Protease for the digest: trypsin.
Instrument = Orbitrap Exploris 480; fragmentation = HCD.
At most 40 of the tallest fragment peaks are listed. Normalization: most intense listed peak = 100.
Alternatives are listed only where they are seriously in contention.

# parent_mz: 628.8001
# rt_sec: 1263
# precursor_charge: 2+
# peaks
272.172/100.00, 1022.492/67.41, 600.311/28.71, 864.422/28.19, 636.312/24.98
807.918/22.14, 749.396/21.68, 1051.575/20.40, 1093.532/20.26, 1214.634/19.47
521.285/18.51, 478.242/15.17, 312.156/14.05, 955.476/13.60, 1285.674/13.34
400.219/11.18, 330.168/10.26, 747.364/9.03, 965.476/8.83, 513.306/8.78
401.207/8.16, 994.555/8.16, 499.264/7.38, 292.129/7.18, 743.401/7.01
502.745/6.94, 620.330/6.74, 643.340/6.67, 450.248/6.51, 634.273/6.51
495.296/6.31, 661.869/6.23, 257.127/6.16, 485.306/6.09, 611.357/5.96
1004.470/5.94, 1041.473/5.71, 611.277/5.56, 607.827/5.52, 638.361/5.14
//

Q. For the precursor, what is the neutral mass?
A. The value is 1255.586 Da, the product of (m/z − 1.00728) and 2.

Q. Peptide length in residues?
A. The peptide has 11 residues.

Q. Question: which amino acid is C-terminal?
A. Arginine [R].

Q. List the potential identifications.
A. YAGTDLDAFQR
How sure: 99%

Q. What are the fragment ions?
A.
b3+: 292.129
int TDL-H2O: 312.156
int TDL: 330.168
y3+: 450.248
y9-H2O++: 502.745
y4+: 521.285
y5+: 636.312
y6+: 749.396
y7+: 864.422
y8+: 965.476
y9+: 1022.492
y10+: 1093.532

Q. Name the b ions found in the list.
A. b3.

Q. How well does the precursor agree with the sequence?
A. The expected m/z is 628.7989, making the error +1.9 ppm.